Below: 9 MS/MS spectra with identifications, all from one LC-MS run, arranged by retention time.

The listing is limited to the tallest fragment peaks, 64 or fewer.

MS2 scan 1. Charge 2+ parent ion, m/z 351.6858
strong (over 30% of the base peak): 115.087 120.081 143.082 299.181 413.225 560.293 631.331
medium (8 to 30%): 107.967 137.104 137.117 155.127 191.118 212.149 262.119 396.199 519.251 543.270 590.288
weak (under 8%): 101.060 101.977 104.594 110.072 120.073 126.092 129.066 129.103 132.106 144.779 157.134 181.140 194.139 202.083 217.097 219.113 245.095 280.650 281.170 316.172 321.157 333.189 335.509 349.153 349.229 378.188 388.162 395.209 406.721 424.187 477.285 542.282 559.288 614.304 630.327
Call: AAFNSGK[Label:13C(6)15N(2)], high
Marked peaks: 155.127 -> y1; 212.149 -> y2; 299.181 -> y3; 413.225 -> y4; 560.293 -> y5; 280.650 -> y5^2+; 631.331 -> y6; 316.172 -> y6^2+; 143.082 -> b2; 137.117 -> y1-H2O; 194.139 -> y2-H2O; 281.170 -> y3-H2O; 396.199 -> y4-NH3; 542.282 -> y5-H2O; 543.270 -> y5-NH3; 614.304 -> y6-NH3; 115.087 -> a2; 191.118 -> AF-CO internal; 202.083 -> NS internal; 219.113 -> AF internal; 262.119 -> FN internal; 349.153 -> FNS internal; 120.081 -> F immonium

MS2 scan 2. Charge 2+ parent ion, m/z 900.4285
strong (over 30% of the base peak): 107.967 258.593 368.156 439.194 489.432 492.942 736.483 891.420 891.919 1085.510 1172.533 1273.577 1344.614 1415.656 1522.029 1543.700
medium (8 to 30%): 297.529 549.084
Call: QQQAATSESSQSEASVR[Label:13C(6)], fairly high
Marked peaks: 1085.510 -> y10; 1172.533 -> y11; 1273.577 -> y12; 1344.614 -> y13; 1415.656 -> y14; 1543.700 -> y15; 368.156 -> b3-NH3; 439.194 -> b4-NH3; 891.420 -> prec-H2O^2+; 891.919 -> prec-H2O^2+ iso1

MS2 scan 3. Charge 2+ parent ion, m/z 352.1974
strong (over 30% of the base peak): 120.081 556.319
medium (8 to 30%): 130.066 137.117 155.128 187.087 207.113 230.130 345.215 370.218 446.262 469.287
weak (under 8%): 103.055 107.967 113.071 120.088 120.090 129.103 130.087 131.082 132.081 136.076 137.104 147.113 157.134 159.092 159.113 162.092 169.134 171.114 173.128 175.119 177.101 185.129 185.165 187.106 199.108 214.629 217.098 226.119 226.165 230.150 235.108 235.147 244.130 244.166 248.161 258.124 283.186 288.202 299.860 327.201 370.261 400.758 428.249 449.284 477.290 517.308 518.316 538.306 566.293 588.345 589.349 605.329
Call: FSVSGAK[Label:13C(6)15N(2)], high
Marked peaks: 155.128 -> y1; 226.165 -> y2; 283.186 -> y3; 370.218 -> y4; 469.287 -> y5; 235.147 -> y5^2+; 556.319 -> y6; 235.108 -> b2; 137.117 -> y1-H2O; 177.101 -> y4-NH3^2+; 538.306 -> y6-H2O; 217.098 -> b2-H2O; 207.113 -> a2; 226.119 -> VSG-H2O internal; 244.130 -> VSG internal; 120.081 -> F immonium

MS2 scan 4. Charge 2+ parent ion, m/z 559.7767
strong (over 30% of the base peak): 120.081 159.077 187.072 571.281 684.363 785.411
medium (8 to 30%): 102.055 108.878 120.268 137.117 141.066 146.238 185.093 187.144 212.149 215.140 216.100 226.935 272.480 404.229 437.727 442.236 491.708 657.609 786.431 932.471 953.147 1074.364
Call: GEFTIETEGK[Label:13C(6)15N(2)], high
Marked peaks: 212.149 -> y2; 442.236 -> y4; 571.281 -> y5; 684.363 -> y6; 785.411 -> y7; 932.471 -> y8; 187.072 -> b2; 137.117 -> y1-H2O; 159.077 -> a2; 187.144 -> TI-CO internal; 215.140 -> TI internal; 102.055 -> E immonium; 120.081 -> F immonium

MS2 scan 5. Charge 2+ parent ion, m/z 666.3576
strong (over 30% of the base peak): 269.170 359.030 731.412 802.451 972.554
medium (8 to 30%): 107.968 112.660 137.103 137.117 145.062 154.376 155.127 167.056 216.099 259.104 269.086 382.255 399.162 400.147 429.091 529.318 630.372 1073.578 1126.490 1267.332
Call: SGNTGIATTFINK[Label:13C(6)15N(2)], high
Marked peaks: 155.127 -> y1; 269.170 -> y2; 382.255 -> y3; 529.318 -> y4; 630.372 -> y5; 731.412 -> y6; 802.451 -> y7; 972.554 -> y9; 145.062 -> b2; 259.104 -> b3; 137.117 -> y1-H2O; 399.162 -> b5-H2O; 400.147 -> b5-NH3; 216.099 -> NT internal

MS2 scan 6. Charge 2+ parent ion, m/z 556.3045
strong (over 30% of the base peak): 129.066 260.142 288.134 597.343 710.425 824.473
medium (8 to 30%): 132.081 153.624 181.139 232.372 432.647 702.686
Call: TWNLGLSNAK[Label:13C(6)15N(2)], fairly high
Marked peaks: 597.343 -> y6; 710.425 -> y7; 824.473 -> y8; 288.134 -> b2; 260.142 -> a2

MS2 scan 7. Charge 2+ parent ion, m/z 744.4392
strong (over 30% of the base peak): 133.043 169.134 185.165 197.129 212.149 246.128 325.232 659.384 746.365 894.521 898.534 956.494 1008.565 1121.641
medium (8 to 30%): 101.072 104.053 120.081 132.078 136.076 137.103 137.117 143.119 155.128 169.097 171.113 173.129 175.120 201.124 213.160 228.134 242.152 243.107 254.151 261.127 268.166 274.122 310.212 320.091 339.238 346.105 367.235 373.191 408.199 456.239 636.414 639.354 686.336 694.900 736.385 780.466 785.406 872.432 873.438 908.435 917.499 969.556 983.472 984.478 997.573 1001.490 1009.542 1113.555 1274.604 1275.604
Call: VAPVINNGSPTILGK[Label:13C(6)15N(2)], high
Marked peaks: 155.128 -> y1; 212.149 -> y2; 325.232 -> y3; 636.414 -> y6; 780.466 -> y8; 894.521 -> y9; 1008.565 -> y10; 1121.641 -> y11; 659.384 -> y13^2+; 694.900 -> y14^2+; 171.113 -> b2; 268.166 -> b3; 367.235 -> b4; 137.117 -> y1-H2O; 143.119 -> a2; 339.238 -> a4; 310.212 -> PVI internal

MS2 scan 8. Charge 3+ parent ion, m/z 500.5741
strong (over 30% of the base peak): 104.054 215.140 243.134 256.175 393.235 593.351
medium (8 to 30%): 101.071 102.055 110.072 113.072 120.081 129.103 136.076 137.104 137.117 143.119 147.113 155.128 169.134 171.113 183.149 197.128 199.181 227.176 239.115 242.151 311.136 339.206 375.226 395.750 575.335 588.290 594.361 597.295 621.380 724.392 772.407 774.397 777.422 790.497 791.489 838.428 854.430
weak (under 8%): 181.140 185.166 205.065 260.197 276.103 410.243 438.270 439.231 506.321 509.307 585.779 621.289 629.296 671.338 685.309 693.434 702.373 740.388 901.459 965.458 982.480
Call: LESGMQNM[Oxidation]SIHTK[Label:13C(6)15N(2)], high
Marked peaks: 155.128 -> y1; 256.175 -> y2; 393.235 -> y3; 506.321 -> y4; 593.351 -> y5; 740.388 -> y6; 854.430 -> y7; 982.480 -> y8; 585.779 -> y10^2+; 629.296 -> y11^2+; 243.134 -> b2; 137.117 -> y1-H2O; 375.226 -> y3-H2O; 575.335 -> y5-H2O; 965.458 -> y8-NH3; 597.295 -> y11-CH4SO^2+; 685.309 -> y12-NH3^2+; 215.140 -> a2; 239.115 -> HT internal; 276.103 -> SGM internal; 439.231 -> SIHT internal; 101.071 -> Q immonium; 102.055 -> E immonium; 104.054 -> M immonium; 110.072 -> H immonium

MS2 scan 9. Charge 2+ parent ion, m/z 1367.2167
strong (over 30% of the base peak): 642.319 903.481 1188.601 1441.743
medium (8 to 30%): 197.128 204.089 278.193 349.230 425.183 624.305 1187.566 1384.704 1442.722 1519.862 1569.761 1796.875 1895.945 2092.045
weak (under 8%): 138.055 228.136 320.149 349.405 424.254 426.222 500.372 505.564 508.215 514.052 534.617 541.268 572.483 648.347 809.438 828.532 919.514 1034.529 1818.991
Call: AVQGGGATPVVGAVQGPVPGMPPMTQAPR[Label:13C(6)], fairly high
Marked peaks: 278.193 -> y2; 349.230 -> y3; 903.481 -> y8; 1034.529 -> y9; 1188.601 -> y11; 1384.704 -> y13; 1441.743 -> y14; 541.268 -> b7; 642.319 -> b8; 624.305 -> b8-H2O; 919.514 -> b11-H2O; 197.128 -> PV internal; 228.136 -> VQ internal; 424.254 -> PVVGA internal

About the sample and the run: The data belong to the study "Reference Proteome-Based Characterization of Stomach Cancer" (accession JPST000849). The sample material stems from Homo sapiens. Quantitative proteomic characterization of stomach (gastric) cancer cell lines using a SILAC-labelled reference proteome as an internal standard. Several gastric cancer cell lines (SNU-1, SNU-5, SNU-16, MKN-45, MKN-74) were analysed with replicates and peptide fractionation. Conditions of this sample: strain: MKN-74; material: cells; health: stomach cancer; fraction: fraction 7. The proteins were cleaved with trypsin. For these measurements the instrument was Q Exactive and fragmentation was done by HCD.